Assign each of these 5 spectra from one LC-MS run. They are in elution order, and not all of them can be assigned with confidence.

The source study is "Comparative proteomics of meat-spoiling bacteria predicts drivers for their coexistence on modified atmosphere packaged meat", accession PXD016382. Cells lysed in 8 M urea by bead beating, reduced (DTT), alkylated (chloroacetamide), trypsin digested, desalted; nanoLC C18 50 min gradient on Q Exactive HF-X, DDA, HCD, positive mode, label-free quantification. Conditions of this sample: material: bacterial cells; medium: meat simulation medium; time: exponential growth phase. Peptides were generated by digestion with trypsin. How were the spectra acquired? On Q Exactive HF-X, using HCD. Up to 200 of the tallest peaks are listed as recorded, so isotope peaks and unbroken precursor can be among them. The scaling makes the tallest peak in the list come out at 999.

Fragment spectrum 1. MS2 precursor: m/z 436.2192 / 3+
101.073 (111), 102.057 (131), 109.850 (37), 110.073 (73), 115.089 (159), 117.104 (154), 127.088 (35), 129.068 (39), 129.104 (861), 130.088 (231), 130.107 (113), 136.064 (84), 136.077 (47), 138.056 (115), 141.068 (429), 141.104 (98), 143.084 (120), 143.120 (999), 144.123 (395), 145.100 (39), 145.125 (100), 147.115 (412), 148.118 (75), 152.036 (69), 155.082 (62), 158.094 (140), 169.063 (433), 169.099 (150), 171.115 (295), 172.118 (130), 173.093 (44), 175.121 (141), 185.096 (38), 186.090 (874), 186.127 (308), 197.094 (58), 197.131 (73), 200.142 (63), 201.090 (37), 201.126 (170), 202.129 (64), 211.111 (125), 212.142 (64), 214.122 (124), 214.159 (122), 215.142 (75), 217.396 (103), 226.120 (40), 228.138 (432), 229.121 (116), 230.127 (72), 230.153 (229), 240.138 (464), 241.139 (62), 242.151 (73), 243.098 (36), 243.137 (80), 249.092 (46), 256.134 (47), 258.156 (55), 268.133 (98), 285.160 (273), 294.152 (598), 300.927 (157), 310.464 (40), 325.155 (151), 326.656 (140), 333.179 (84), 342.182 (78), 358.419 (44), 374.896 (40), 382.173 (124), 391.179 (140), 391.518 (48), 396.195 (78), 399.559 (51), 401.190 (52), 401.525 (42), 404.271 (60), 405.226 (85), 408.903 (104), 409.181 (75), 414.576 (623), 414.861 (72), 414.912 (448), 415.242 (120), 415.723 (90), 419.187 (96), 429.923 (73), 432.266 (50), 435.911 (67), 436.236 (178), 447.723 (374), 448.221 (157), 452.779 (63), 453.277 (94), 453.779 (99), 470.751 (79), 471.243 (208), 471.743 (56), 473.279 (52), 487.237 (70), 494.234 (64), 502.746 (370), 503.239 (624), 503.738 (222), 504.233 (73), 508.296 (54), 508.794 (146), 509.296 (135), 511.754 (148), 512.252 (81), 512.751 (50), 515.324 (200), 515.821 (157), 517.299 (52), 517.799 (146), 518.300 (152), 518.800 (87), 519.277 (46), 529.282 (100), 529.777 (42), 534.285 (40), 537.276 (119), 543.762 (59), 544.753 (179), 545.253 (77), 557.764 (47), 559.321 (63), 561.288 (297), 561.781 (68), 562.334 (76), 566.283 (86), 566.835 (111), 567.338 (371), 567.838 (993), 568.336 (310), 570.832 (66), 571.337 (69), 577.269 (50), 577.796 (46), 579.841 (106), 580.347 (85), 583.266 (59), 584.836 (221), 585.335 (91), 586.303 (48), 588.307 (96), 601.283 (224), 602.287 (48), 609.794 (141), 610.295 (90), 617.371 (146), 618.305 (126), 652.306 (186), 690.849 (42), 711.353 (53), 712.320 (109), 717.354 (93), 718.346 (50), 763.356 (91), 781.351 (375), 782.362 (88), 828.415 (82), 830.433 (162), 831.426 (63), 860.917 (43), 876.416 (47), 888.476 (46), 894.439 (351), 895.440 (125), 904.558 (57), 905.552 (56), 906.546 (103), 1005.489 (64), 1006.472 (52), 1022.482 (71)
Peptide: ANVQIEDKDM[Oxidation]K
Est. probability: 0.90
Peaks accounted for:
147.12 y1
294.15 y2
409.18 y3
537.28 y4
652.31 y5
326.66 y5++
781.35 y6
391.18 y6++
894.44 y7
447.72 y7++
511.75 y8++
561.29 y9++
618.31 y10++
186.09 b2
285.16 b3
129.10 y1-H2O
130.09 y1-NH3
230.15 y2-CH4SO
473.28 y4-CH4SO
588.31 y5-CH4SO
717.35 y6-CH4SO
382.17 y6-H2O++
830.43 y7-CH4SO
415.72 y7-CH4SO++
502.75 y8-H2O++
503.24 y8-NH3++
609.79 y10-NH3++
169.06 b2-NH3
268.13 b3-NH3
396.20 b4-NH3
508.30 b5-H2O
158.09 a2
342.18 NVQ internal
101.07 Q immonium
102.06 E immonium
130.11 y1-H2O iso1
148.12 y1 iso1
448.22 y7++ iso1
503.74 y8-NH3++ iso1
512.25 y8++ iso1
512.75 y8++ iso2
610.30 y10-NH3++ iso1
895.44 y7 iso1

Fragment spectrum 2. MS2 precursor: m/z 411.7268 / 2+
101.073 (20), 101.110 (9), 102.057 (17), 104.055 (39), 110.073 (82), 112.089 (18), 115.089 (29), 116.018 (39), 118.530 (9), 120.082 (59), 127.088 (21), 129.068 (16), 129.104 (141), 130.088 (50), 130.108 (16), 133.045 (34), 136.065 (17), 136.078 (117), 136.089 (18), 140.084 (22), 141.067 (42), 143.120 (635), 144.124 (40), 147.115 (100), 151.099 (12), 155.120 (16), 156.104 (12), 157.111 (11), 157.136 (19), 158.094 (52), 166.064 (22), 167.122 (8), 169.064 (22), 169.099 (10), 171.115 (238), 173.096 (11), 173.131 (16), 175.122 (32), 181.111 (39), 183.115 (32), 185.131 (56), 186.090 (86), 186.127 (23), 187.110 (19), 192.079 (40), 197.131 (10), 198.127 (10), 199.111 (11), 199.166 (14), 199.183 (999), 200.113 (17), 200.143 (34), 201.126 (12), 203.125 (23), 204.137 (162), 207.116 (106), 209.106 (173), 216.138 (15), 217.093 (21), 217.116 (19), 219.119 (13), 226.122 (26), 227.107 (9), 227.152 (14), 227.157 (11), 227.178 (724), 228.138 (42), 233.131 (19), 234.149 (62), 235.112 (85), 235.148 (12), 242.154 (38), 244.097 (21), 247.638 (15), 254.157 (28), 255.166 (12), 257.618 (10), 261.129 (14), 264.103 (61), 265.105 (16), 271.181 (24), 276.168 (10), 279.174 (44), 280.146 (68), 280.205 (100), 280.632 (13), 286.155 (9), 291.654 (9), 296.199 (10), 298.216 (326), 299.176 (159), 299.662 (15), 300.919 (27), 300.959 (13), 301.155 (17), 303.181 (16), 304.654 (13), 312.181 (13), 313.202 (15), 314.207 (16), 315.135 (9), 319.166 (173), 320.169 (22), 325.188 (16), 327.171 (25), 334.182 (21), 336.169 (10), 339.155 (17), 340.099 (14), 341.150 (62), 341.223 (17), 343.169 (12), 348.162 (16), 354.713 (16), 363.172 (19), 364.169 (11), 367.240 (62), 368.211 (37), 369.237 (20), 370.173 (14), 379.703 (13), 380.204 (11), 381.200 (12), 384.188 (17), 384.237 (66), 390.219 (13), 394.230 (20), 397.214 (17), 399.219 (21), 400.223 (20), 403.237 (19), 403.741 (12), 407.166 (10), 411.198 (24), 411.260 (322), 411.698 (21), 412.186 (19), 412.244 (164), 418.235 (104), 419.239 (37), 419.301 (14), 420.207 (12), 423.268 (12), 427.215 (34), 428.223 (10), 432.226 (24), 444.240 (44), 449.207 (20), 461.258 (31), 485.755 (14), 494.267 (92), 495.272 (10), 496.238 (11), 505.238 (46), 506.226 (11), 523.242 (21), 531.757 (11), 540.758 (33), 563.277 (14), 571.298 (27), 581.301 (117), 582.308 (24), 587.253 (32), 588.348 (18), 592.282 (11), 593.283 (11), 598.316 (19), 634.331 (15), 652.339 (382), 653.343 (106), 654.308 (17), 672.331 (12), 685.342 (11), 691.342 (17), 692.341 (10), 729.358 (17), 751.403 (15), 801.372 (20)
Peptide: AVAYVDGK
Est. probability: 0.99
Peaks accounted for:
147.12 y1
204.14 y2
319.17 y3
418.24 y4
581.30 y5
652.34 y6
751.40 y7
171.12 b2
242.15 b3
129.10 y1-H2O
130.09 y1-NH3
186.13 y2-H2O
187.11 y2-NH3
301.16 y3-H2O
400.22 y4-H2O
634.33 y6-H2O
143.12 a2
334.18 VAY internal
449.21 AYVD internal
101.11 K immonium
136.08 Y immonium
130.11 y1-H2O iso1
144.12 a2 iso1
320.17 y3 iso1
419.24 y4 iso1
582.31 y5 iso1
653.34 y6 iso1

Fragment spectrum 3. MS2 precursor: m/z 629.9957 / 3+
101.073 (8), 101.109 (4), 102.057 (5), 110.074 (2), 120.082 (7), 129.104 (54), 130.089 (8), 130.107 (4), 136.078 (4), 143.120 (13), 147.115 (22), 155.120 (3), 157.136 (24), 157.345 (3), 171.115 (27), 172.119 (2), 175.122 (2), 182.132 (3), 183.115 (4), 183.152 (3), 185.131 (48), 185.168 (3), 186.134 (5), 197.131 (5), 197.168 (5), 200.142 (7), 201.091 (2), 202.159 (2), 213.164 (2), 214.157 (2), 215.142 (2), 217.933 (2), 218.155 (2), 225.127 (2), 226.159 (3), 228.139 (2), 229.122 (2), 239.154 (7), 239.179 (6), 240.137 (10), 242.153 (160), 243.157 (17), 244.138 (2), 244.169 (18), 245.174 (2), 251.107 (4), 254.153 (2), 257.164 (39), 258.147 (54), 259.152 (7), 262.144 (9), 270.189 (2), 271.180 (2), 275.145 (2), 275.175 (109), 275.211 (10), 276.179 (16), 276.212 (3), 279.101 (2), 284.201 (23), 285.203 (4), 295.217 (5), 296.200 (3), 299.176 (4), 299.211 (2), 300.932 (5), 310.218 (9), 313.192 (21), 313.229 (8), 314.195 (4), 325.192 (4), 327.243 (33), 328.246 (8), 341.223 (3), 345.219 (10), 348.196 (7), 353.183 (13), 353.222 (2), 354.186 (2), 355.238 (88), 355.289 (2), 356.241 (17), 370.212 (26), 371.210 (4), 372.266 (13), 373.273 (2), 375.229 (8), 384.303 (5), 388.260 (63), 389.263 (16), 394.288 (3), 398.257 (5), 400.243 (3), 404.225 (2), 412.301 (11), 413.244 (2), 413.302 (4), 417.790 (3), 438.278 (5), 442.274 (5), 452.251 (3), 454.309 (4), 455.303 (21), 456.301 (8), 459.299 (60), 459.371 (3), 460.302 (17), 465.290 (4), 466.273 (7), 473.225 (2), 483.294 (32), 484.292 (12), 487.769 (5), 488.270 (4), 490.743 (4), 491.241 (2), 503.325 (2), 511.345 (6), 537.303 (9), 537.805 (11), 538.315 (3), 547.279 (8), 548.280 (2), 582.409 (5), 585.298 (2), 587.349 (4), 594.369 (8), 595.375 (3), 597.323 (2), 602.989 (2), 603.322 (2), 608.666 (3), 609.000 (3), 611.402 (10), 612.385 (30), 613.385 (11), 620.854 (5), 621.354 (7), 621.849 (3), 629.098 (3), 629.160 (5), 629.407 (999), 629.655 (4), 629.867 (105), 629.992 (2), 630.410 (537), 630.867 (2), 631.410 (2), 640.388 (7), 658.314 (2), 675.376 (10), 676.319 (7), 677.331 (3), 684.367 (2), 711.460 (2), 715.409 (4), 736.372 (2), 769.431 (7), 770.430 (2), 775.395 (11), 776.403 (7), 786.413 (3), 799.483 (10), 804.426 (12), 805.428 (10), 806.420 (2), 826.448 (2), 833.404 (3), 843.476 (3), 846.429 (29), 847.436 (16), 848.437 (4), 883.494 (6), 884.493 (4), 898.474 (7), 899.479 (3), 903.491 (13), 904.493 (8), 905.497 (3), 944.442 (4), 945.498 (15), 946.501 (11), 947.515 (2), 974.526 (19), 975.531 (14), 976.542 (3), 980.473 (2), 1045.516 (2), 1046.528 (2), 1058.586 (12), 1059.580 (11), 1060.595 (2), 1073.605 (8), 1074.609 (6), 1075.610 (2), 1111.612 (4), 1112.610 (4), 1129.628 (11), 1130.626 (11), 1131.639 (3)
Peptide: none found

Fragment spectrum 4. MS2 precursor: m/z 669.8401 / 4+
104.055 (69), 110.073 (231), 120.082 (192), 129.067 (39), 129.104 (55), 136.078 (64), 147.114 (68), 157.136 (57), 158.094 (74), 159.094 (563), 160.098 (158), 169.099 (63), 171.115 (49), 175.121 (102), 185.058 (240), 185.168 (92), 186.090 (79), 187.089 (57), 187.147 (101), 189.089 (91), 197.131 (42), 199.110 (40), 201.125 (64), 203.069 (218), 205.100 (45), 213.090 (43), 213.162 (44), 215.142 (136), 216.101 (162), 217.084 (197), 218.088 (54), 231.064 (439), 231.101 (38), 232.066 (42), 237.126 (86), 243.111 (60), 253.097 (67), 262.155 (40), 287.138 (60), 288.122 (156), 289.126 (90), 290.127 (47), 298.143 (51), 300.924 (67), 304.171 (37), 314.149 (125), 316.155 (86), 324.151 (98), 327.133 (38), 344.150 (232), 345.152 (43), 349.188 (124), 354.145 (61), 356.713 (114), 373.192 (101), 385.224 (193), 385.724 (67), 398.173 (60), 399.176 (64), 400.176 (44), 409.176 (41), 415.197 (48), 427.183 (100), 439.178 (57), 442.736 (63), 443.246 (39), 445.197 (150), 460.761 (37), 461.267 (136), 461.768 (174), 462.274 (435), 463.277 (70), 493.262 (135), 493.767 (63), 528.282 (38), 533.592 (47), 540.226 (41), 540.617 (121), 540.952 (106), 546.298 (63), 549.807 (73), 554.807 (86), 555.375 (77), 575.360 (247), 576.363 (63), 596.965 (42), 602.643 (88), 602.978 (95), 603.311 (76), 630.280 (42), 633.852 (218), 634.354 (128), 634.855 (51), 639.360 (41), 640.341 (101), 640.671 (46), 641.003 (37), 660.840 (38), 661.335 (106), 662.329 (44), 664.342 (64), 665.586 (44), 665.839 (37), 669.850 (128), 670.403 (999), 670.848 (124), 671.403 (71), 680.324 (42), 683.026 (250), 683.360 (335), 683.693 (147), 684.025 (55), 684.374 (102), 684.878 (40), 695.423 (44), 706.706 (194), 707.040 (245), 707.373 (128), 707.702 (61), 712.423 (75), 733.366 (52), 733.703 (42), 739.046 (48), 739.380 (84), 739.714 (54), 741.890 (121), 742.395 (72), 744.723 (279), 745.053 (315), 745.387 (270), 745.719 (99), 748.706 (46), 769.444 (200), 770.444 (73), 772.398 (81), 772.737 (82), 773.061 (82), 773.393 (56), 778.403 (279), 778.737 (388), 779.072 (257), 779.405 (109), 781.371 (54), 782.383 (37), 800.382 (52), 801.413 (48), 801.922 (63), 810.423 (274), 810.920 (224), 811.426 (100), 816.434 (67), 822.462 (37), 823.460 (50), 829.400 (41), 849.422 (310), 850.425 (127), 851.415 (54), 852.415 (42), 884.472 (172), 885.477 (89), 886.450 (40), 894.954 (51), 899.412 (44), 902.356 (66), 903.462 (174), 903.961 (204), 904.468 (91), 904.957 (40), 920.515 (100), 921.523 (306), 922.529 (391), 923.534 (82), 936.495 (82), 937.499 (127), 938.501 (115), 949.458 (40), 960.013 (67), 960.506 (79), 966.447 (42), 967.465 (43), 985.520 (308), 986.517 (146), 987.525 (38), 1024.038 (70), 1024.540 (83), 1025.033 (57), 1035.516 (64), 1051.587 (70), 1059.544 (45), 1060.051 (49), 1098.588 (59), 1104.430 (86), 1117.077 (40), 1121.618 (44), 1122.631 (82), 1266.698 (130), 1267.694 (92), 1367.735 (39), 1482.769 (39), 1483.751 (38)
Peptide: DDLTNAGAIWHDTPAITDGHIISSR
Est. probability: 0.99
Peaks accounted for:
175.12 y1
262.16 y2
349.19 y3
462.27 y4
575.36 y5
712.42 y6
356.71 y6++
769.44 y7
385.22 y7++
884.47 y8
442.74 y8++
985.52 y9
493.26 y9++
549.81 y10++
1266.70 y12
633.85 y12++
1367.74 y13
684.37 y13++
1482.77 y14
741.89 y14++
810.42 y15++
540.62 y15+++
903.46 y16++
602.64 y16+++
960.01 y17++
640.34 y17+++
1024.04 y19++
683.03 y19+++
706.71 y20+++
744.72 y21+++
778.40 y22+++
231.06 b2
344.15 b3
445.20 b4
630.28 b6
158.09 y1-NH3
801.41 y15-H2O++
894.95 y16-NH3++
203.07 a2
316.16 a3
665.59 precursor-NH3++++
129.07 AG internal
169.10 PA internal
171.12 TP-CO internal
186.09 NA internal
187.15 LT-CO internal
189.09 DT-CO internal
197.13 LT-H2O internal
199.11 TP internal
201.13 IS internal
215.14 LT internal
216.10 TN internal
217.08 DT internal
243.11 NAG internal
253.10 HD internal
287.14 TNA internal
314.15 NAGA internal
324.15 WH internal
354.15 HDT internal
439.18 WHD internal
540.23 WHDT internal
110.07 H immonium
159.09 W immonium
160.10 W immonium iso1
218.09 DT internal iso1
232.07 b2 iso1
345.15 b3 iso1
385.72 y7++ iso1
463.28 y4 iso1
493.77 y9++ iso1
540.95 y15+++ iso1
576.36 y5 iso1
602.98 y16+++ iso1
603.31 y16+++ iso2
634.35 y12++ iso1
634.86 y12++ iso2
640.67 y17+++ iso1
641.00 y17+++ iso2
665.84 precursor-NH3++++ iso1
683.36 y19+++ iso1
683.69 y19+++ iso2
684.03 y19+++ iso3
684.88 y13++ iso1
707.04 y20+++ iso1
707.37 y20+++ iso2
707.70 y20+++ iso3
742.40 y14++ iso1
745.05 y21+++ iso1
745.39 y21+++ iso2
745.72 y21+++ iso3
770.44 y7 iso1
778.74 y22+++ iso1
779.07 y22+++ iso2
779.41 y22+++ iso3
810.92 y15++ iso1
811.43 y15++ iso2
885.48 y8 iso1
903.96 y16++ iso1
904.47 y16++ iso2
986.52 y9 iso1
987.53 y9 iso2
1024.54 y19++ iso1
1267.69 y12 iso1

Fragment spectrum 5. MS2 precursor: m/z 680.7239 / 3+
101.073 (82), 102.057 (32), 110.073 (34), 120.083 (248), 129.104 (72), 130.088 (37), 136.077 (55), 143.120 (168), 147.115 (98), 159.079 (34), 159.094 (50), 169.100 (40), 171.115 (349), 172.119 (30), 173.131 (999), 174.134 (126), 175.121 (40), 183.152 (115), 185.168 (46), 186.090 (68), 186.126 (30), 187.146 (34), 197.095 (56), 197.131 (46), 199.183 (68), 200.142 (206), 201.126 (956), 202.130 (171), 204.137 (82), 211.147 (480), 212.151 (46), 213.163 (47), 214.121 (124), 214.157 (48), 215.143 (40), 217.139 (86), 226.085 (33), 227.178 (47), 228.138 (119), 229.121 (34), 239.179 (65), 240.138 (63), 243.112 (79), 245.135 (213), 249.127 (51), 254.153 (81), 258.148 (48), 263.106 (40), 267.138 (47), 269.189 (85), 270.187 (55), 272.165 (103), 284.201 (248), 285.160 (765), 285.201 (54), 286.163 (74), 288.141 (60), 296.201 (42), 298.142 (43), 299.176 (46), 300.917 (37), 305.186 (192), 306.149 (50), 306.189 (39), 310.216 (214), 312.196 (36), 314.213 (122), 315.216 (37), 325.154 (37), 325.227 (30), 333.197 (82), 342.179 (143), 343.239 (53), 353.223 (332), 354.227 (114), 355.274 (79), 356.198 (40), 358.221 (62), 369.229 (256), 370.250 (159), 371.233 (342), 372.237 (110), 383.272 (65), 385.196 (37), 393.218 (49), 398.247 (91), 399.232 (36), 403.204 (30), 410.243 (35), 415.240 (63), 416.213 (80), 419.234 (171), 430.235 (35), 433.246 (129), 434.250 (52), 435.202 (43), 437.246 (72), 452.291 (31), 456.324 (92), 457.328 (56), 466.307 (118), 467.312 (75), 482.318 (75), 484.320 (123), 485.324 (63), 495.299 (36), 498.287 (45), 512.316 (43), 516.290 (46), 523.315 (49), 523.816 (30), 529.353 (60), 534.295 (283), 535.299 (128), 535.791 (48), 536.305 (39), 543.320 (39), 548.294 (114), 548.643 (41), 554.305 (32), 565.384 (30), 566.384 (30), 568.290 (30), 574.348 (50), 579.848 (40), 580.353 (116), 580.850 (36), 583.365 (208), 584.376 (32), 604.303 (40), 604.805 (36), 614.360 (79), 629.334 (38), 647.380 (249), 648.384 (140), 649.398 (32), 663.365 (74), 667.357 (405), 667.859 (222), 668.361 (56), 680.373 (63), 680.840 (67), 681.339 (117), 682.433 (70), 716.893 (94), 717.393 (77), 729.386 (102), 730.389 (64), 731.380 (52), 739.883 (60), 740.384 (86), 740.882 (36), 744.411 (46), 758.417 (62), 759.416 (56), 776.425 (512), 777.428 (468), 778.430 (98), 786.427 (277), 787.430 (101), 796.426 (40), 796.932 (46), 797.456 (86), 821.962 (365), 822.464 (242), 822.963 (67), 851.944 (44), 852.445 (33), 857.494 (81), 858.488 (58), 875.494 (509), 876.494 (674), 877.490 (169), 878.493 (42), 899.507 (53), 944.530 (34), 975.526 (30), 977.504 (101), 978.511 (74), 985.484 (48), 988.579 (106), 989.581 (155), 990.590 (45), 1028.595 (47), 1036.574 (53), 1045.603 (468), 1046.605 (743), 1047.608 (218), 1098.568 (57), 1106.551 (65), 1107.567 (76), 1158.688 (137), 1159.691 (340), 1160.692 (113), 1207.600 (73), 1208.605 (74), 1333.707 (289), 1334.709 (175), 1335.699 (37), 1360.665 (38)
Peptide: VANLPLVPEAHIPDQLWK
Est. probability: 0.99
Peaks accounted for:
147.12 y1
333.20 y2
574.35 y4
786.43 y6
899.51 y7
1036.57 y8
554.31 y9++
1333.71 y11
667.36 y11++
716.89 y12++
821.96 y14++
171.12 b2
285.16 b3
398.25 b4
495.30 b5
129.10 y1-H2O
130.09 y1-NH3
143.12 a2
370.25 a4
101.07 Q immonium
102.06 E immonium
110.07 H immonium
159.09 W immonium
172.12 b2 iso1
286.16 b3 iso1
667.86 y11++ iso1
668.36 y11++ iso2
717.39 y12++ iso1
787.43 y6 iso1
822.46 y14++ iso1
822.96 y14++ iso2
1334.71 y11 iso1
Probably mixed in: LGFGVTHSEGLFDVTIPPR, 3+, precursor 681.37. Ions: y1 175.12, y3 369.23, y4 482.32, y5 583.37, y6 682.43, y8 944.53, b10 985.48, b11 1098.57, b13 1360.67